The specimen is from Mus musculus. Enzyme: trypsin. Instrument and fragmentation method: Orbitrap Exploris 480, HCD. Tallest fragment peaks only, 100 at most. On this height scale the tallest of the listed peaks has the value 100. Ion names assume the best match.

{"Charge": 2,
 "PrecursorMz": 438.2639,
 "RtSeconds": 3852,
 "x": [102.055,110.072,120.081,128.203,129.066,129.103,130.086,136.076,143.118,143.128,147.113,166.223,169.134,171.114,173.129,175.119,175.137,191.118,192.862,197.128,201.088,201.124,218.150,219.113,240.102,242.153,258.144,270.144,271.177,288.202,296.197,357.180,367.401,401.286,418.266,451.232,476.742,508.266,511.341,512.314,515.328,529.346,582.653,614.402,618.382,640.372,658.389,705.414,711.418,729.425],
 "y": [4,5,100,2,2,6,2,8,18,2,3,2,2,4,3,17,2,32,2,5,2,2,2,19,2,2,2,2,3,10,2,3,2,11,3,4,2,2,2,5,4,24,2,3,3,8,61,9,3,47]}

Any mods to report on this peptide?
No, none.

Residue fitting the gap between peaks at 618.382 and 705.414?
The two peaks differ by 87.032; this matches serine (S), residue mass 87.032.

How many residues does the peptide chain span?
The peptide has 9 residues.

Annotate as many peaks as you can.
129.103 (y(1)-H2O) | 130.086 (y(1)-NH3) | 143.118 (a(2)) | 147.113 (y(1)) | 171.114 (b(2)) | 201.124 (y(2)-NH3) | 218.150 (y(2)) | 258.144 (b(3)) | 418.266 (y(4)) | 618.382 (y(6)) | 640.372 (b(7)-H2O) | 658.389 (b(7)) | 705.414 (y(7)) | 729.425 (b(8))

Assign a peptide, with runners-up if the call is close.
- GLSSLSLAK (confidence 90%)

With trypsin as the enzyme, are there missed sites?
Count: 0.

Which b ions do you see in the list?
b2, b3, b7 and b8.

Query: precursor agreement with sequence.
The m/z should be 438.2635 in theory, so the error is +1.0 ppm.

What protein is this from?
Rho guanine nucleotide exchange factor 2 (Arhgef2, Q60875), residues 140 to 148.